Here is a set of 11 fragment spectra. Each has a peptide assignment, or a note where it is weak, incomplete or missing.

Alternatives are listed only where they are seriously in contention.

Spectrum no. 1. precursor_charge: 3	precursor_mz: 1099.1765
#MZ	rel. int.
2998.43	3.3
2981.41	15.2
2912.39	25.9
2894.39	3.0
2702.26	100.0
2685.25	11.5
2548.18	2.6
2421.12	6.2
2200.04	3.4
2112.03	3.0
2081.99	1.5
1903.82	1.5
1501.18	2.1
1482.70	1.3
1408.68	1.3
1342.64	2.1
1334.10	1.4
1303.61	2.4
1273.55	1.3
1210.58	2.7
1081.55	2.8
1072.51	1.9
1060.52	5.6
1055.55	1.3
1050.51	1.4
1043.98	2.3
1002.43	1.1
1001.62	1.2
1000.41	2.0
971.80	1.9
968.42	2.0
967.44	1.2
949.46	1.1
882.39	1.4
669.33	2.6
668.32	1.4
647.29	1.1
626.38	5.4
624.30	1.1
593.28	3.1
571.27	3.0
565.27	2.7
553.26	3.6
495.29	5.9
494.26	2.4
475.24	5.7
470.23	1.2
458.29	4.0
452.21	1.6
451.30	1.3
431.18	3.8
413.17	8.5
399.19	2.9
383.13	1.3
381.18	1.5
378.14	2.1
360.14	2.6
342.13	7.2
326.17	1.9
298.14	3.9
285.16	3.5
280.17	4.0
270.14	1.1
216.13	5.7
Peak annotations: y3 +YHR (475.24), y5 +GD (647.29), y8 +HSE (1000.41), y11 +SSV (1273.55), y19^2 (1043.98), y20 +L (2200.04), y22^2 +GY (1210.58), y23 +Q (2548.18), y25 +PG (2702.26), y27 +PI (2912.39), b2 +SK (216.13), b3 +S[+79.9663] (383.13), b5 +PI (593.28), y25-NH3 (2685.25), y25-H2O^2 (1342.64), y27-H2O (2894.39), y28-H3PO4 (2981.41), b3-H3PO4 (285.16), b5-H3PO4 (495.29), b12-H2O^2 (624.30), a5 (565.27), int(S[+79.9663]PI) (378.14)
Matches:
1. SKS[+79.9663]PIPGQGYLGTERPSSVSSVHSEGDYHR as its M+1 isotope 90%

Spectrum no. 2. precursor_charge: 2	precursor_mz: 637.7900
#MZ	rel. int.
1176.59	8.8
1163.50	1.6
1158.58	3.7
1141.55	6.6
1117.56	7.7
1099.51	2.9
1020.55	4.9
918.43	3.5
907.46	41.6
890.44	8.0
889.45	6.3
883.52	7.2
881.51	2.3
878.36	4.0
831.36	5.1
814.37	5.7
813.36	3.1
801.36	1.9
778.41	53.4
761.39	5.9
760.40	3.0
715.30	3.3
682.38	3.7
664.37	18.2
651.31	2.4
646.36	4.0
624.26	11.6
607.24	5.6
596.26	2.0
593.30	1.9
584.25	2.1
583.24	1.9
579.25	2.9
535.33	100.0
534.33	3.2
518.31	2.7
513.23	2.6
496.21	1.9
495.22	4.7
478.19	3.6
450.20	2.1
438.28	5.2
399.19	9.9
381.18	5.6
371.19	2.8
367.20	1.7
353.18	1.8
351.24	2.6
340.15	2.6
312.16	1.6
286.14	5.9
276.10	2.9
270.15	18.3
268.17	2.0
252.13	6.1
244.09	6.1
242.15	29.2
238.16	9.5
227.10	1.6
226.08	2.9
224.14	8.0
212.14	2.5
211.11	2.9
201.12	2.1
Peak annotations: y2 +GR[+6.0201] (238.16), y3 +L (351.24), y4 +S (438.28), y5 +P (535.33), y5^2 (268.17), y6 +E (664.37), y7 +N (778.41), y8 +E (907.46), y9 +L (1020.55), y5-NH3 (518.31), y6-H2O (646.36), y7-H2O (760.40), y7-NH3 (761.39), y8-H2O (889.45), y8-NH3 (890.44), b3-H3PO4 (270.15), b4-H3PO4 (399.19), b5-H3PO4 (513.23), int(SL) (201.12), int(EN-H2O) (226.08), int(EP) (227.10), int(EN) (244.09)
Matches:
1. S[+79.9663]SLENEPSLGR[+6.0201] 55%
2. SS[+79.9663]LENEPSLGR[+6.0201] 45%
Positional isomers that this scan does not fully resolve.

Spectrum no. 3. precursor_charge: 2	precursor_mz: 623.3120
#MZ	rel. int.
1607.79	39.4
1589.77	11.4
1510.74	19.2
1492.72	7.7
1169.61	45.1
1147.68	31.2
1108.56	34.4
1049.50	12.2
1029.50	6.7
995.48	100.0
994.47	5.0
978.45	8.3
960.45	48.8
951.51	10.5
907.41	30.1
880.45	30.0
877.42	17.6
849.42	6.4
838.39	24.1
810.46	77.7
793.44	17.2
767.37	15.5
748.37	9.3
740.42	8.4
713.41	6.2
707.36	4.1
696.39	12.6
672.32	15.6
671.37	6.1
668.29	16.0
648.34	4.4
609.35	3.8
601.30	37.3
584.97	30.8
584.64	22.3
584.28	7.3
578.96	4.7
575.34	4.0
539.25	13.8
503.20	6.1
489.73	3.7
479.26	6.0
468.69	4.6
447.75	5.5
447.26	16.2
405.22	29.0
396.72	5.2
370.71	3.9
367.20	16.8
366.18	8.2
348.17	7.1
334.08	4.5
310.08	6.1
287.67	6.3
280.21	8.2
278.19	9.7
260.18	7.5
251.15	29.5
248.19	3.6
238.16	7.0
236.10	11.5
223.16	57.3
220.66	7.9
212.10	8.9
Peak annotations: y2 +GR[+6.0201] (238.16), y3 +E (367.20), y5 +GD (539.25), y6 +E (668.29), y7 +V (767.37), y8 +L (880.45), y9 +D (995.48), y10 +I (1108.56), b2 +HI (251.15), b3 +D (366.18), b4 +L (479.26), y9-NH3 (978.45), y9-NH3^2 (489.73), b3-H2O (348.17), a2 (223.16)
Matches:
1. HIDLVEGDEGR[+6.0201] 99%

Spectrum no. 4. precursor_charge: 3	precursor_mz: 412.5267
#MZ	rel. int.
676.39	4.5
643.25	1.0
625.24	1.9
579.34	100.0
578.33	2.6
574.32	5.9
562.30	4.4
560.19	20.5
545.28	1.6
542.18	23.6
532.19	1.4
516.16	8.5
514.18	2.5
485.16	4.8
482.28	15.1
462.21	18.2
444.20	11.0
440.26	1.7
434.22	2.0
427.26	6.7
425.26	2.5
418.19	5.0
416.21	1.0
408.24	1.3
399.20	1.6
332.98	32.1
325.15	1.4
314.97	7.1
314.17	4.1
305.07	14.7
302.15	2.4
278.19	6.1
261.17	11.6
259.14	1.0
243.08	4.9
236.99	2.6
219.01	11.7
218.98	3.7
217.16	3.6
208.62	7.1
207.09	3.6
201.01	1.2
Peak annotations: y2 +PR[+6.0201] (278.19), y3 +F (425.26), y4 +G (482.28), y5 +P (579.34), y6 +P (676.39), b2 +HS[+79.9663] (305.07), b5 +PTG (560.19), y2-NH3 (261.17), y3-NH3 (408.24), y5-NH3 (562.30), b2-H3PO4 (207.09), b4-H2O (485.16), b4-H2O^2 (243.08), b5-H3PO4 (462.21), b5-H2O (542.18), a5 (532.19), int(PGF) (302.15)
Matches:
1. HS[+79.9663]PTGPPGFPR[+6.0201] 99%

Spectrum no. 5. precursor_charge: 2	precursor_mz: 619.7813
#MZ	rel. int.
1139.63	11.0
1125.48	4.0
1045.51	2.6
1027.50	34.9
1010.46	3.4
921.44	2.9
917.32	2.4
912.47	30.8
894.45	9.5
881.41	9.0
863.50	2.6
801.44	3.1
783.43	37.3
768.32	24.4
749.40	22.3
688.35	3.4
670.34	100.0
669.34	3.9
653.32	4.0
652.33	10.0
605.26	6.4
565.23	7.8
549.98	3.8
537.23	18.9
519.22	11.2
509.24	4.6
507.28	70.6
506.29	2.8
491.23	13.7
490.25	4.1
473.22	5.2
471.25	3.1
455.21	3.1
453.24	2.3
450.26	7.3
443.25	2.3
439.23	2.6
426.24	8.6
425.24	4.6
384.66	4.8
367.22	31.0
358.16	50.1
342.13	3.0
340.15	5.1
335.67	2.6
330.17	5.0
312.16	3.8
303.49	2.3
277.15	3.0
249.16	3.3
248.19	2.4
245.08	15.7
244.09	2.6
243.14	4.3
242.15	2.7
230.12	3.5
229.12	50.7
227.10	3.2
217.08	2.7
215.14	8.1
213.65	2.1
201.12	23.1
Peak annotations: y2 +WR[+6.0201] (367.22), y4 +GT[+79.9663] (605.26), y5 +Y (768.32), y5^2 (384.66), y6 +L (881.41), y7 +E (1010.46), y8 +D (1125.48), b2 +LD (229.12), b3 +E (358.16), b4 +L (471.25), y3-H3PO4 (450.26), y4-H3PO4 (507.28), y5-H3PO4 (670.34), y5-H3PO4^2 (335.67), y6-H3PO4 (783.43), y7-H3PO4 (912.47), y8-H3PO4 (1027.50), b3-H2O (340.15), b4-H2O (453.24), a2 (201.12), a3 (330.17), a4 (443.25), int(EL-CO) (215.14), int(DE-CO) (217.08), int(EL) (243.14), int(DE) (245.08), int(LY-CO) (249.16), int(LY) (277.15)
Matches:
1. LDELYGT[+79.9663]WR[+6.0201] 99%

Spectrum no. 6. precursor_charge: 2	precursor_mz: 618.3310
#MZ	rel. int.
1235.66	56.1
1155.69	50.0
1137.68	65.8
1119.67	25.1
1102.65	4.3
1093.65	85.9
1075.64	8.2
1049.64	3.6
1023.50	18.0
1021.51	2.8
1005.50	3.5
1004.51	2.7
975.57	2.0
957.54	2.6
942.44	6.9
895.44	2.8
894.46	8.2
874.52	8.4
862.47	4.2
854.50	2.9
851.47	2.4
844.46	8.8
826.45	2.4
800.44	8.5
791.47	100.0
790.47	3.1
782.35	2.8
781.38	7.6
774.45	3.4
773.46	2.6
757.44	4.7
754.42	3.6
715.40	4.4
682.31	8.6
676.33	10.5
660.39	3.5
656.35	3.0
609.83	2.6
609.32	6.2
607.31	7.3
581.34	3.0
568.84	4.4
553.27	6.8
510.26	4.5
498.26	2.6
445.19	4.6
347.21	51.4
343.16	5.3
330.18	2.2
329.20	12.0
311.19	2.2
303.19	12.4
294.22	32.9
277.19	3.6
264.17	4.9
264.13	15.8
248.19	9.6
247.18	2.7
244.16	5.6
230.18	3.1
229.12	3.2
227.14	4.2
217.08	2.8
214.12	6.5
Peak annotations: y2 +IR[+6.0201] (294.22), y5 +SAE (581.34), y7 +PL (791.47), b2 +R[+6.0201]T (264.17), b3 +T[+79.9663] (445.19), b8 (942.44), y2-NH3 (277.19), y7-H2O (773.46), y7-NH3 (774.45), y8-H3PO4 (874.52), b3-H3PO4 (347.21), b8-H3PO4 (844.46), b9-H3PO4 (957.54), precursor (1235.66), int(PLSAE) (498.26)
Matches:
1. R[+6.0201]TT[+79.9663]PLSAEIR[+6.0201] 98%

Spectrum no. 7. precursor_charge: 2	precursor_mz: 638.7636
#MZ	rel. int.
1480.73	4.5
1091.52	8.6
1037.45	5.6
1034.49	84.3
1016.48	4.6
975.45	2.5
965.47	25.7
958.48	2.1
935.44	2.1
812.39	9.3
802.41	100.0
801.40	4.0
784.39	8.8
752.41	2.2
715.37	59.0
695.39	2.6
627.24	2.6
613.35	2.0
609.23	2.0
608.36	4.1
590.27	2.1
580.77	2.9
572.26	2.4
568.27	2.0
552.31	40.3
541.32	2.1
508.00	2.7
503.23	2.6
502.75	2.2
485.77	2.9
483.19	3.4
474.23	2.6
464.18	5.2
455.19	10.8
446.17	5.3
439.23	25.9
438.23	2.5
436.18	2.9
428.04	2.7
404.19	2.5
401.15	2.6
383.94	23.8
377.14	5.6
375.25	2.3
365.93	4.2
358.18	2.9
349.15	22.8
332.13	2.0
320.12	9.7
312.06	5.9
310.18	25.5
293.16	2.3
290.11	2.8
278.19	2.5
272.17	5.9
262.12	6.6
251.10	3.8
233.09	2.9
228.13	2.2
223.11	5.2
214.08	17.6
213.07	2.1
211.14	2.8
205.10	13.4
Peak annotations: y2 +ER[+6.0201] (310.18), y3 +E (439.23), y4 +L (552.31), y5 +Y (715.37), y6 +S (802.41), y7 +Y (965.47), b3 +SGS[+79.9663] (312.06), y2-NH3 (293.16), y6-H2O (784.39), y7-H2O^2 (474.23), y8-H3PO4 (1034.49), y9-H3PO4 (1091.52), b3-H3PO4 (214.08), b4-H3PO4 (377.14), b5-H3PO4 (464.18), b6-H3PO4 (627.24), int(YS-CO) (223.11), int(YS-H2O) (233.09), int(YS) (251.10)
Matches:
1. SGS[+79.9663]YSYLEER[+6.0201] 95%

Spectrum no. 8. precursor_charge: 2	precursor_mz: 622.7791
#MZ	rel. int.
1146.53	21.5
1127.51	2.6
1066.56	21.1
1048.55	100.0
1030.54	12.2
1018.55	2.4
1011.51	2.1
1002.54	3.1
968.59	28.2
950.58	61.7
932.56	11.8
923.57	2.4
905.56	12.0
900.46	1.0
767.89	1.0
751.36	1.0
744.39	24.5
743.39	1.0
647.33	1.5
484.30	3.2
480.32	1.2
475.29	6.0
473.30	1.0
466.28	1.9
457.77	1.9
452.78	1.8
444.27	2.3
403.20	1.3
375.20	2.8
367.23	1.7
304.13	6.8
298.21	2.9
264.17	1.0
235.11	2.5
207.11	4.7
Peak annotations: y7 (647.33), y8 +P (744.39), b2 +AY (235.11), b3-H3PO4 (304.13), b4-H3PO4 (403.20), a2 (207.11)
Matches:
1. AYS[+79.9663]VPGAGGHSR[+6.0201] 85%

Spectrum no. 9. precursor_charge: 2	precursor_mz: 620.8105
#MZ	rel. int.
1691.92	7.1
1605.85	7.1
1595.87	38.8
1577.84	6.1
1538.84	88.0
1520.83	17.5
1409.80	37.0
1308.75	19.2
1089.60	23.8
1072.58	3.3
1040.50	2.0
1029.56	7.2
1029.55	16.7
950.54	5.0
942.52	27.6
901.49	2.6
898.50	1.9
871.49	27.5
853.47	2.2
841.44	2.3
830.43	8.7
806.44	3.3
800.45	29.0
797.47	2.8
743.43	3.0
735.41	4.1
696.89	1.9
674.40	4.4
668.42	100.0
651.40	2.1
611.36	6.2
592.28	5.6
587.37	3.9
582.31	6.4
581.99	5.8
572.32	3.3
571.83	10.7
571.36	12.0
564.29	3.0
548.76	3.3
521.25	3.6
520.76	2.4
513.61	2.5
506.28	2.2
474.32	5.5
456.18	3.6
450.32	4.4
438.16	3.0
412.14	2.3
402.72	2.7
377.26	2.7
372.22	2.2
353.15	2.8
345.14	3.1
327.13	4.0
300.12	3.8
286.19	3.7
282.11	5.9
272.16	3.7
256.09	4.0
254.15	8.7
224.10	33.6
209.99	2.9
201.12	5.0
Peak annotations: y4 (450.32), y5 +H (587.37), y6 +S (674.40), y10 (1040.50), y10^2 (520.76), b2 +LS (201.12), b3 +A (272.16), y7-H3PO4 (743.43), y7-H3PO4^2 (372.22), y8-H3PO4 (800.45), y9-H3PO4 (871.49), y10-H3PO4 (942.52), y11-H3PO4 (1029.55), b3-H2O (254.15), precursor-H3PO4^2 (571.83)
Matches:
1. LSAAGS[+79.9663]SHGLVR[+6.0201] 98%

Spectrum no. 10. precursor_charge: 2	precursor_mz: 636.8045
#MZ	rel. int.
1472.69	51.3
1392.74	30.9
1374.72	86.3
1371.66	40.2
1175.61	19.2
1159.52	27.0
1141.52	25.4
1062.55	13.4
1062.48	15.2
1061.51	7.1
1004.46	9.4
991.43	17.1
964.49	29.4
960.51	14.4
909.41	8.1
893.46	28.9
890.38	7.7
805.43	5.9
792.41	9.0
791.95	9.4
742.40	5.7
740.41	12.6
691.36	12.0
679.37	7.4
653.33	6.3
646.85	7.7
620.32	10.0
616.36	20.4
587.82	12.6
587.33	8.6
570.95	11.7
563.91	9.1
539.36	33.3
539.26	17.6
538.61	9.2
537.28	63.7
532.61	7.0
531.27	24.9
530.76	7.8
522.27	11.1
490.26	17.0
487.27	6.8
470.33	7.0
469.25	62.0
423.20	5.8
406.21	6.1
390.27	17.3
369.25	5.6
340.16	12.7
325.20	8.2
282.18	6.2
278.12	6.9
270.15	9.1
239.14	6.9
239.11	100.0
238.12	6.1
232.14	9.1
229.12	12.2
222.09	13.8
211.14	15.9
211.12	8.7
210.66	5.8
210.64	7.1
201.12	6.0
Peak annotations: y3 +SSK[+4.0251] (325.20), y5 +PD (537.28), y8 +TAT[+79.9663] (890.38), y9 +T (991.43), y10 +A (1062.48), y11 +P (1159.52), b2 +LP (211.14), b3 +A (282.18), y4-NH3 (423.20), y6-H3PO4 (620.32), y7-H3PO4 (691.36), y8-H3PO4 (792.41), y9-H3PO4 (893.46), y10-H3PO4 (964.49), y11-H3PO4^2 (531.27), precursor-H3PO4^2 (587.82), int(PAT) (270.15)
Matches:
1. LPATTAT[+79.9663]PDSSK[+4.0251] 95%
2. LPATT[+79.9663]ATPDSSK[+4.0251] 5%
Positional isomers that this scan does not fully resolve.

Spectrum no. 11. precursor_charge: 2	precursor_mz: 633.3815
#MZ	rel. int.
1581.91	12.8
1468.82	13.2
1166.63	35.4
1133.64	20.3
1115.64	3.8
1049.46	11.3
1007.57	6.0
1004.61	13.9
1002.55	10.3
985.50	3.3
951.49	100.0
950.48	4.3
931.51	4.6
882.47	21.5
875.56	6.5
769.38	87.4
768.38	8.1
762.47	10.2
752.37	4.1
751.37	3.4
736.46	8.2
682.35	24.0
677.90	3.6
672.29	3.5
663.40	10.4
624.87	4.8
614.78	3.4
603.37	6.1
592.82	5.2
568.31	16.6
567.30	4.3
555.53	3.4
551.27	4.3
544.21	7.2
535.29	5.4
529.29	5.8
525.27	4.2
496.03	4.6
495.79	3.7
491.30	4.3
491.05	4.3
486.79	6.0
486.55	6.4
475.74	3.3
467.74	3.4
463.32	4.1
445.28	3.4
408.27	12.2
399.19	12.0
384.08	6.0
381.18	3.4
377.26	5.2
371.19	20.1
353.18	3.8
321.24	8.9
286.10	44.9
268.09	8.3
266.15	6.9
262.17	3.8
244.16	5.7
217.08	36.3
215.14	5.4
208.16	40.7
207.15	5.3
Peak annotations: y4 (463.32), y6 +AE (663.40), y7 +V (762.47), y8 +L (875.56), y9 +E (1004.61), y10 +E (1133.64), b2 +K[+4.0251]E (262.17), b5 +ELV (603.37), b8 +AEQ (931.51), b9 +A (1002.55), b10 +L (1115.64), b2-H2O (244.16), b9-NH3 (985.50), precursor-NH3^2 (624.87)
Matches:
1. K[+4.0251]EELVAEQALK[+4.0251] 45%
2. K[+4.0251]EELVAEQAIK[+4.0251] 45%
The I/L forms fit the peaks equally well.

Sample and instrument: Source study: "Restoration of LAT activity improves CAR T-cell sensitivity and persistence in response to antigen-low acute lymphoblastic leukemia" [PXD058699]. This one is from Homo sapiens. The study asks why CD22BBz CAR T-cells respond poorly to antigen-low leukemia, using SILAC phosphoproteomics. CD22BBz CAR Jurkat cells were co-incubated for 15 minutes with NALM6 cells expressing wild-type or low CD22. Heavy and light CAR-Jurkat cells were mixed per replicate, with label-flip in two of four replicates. The digest was prepared with trypsin. Measured on Q Exactive HF-X. Fragments with a clear isotope pattern were recalculated as singly charged ions.